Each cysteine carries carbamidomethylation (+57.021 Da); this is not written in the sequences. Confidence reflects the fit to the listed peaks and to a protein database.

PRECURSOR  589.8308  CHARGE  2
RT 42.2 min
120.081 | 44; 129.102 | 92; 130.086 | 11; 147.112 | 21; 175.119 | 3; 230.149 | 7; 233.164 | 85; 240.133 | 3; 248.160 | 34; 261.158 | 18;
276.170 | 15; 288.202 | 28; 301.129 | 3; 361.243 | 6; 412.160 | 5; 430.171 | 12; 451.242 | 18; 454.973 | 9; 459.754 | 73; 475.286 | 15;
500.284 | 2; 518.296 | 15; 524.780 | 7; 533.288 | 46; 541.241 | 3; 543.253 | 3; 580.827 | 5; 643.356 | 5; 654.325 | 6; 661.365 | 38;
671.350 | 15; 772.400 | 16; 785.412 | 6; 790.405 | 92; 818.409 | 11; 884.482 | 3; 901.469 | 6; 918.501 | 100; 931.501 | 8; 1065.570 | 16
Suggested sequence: LFKEWNITK
How sure: high
Molecular formula: C57H87N13O14 | Error: -2.1 ppm | Explained intensity: 92% | Cleavages seen: 8 of 8 | Precursor neutral mass: 1177.647 Da
Fragment annotation: imm(F) (120.081) | y(1)-H2O (129.102) | y(1)-NH3 (130.086) | y(1) (147.112) | y(2)-H2O (230.149) | a(2) (233.164) | y(2) (248.160) | b(2) (261.158) | int(FK) (276.170) | int(WN) (301.129) | y(3) (361.243) | int(EWN-H2O) (412.160) | int(EWN) (430.171) | y(7)-NH3^2 (451.242) | y(7)^2 (459.754) | y(4) (475.286) | b(4)-H2O (500.284) | b(4) (518.296) | y(8)-NH3^2 (524.780) | y(8)^2 (533.288) | int(EWNI) (543.253) | prec-H2O^2 (580.827) | y(5)-H2O (643.356) | y(5) (661.365) | y(6)-H2O (772.400) | y(6) (790.405) | b(6) (818.409) | y(7)-NH3 (901.469) | y(7) (918.501) | b(7) (931.501) | y(8) (1065.570)

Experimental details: Sample origin: Homo sapiens. Protein cleavage by trypsin. Precursor fragmentation: HCD.